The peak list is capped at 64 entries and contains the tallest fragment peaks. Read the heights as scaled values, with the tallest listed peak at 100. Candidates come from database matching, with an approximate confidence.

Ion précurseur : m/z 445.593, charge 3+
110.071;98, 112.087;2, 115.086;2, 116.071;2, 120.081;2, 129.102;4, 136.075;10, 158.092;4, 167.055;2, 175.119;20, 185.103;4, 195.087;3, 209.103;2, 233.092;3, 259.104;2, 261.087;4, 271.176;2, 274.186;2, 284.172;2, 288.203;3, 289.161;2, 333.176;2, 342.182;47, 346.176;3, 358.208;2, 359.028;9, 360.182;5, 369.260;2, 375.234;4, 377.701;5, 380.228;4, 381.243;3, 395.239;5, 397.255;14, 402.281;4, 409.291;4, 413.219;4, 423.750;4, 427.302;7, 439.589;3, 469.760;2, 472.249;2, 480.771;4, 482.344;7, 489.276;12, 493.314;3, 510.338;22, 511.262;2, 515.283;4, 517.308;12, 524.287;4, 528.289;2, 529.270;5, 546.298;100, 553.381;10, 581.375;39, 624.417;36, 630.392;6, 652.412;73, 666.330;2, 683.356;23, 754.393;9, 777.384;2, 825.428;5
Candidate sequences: {"[+27.9949]-RVLIAAHGNSLR": "90%"}
Modified residues: formylation on the N-terminus; Share of listed intensity explained: 87%; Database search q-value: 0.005; Observed mass: 1333.757 Da
Assigned peaks: y1 175.12 | y2 288.20 | y3 375.23 | y4 489.28 | y5 546.30 | y6 683.36 | y6^2 342.18 | y7 754.39 | y7^2 377.70 | y8 825.43 | y8^2 413.22 | y9^2 469.76 | b1 185.10 | b2 284.17 | b3 397.26 | b4 510.34 | b5 581.38 | b6 652.41 | b7^2 395.24 | b8^2 423.75 | b9^2 480.77 | b10^2 524.29 | y1-17 158.09 | y2-17 271.18 | y3-17 358.21 | y4-17 472.25 | y5-18 528.29 | y5-17 529.27 | y6-17 666.33 | y6-18^2 333.18 | b3-17 380.23 | b4-17 493.31 | b10-18^2 515.28 | a3 369.26 | a4 482.34 | a5 553.38 | a6 624.42 | p-18^3 439.59 | internal HG 195.09 | internal AH 209.10 | internal GNS 259.10 | immonium H 110.07 | immonium R-17 112.09

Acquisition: Species sampled: Homo sapiens. The digesting enzyme was trypsin. Instrument = Q Exactive; fragmentation = HCD.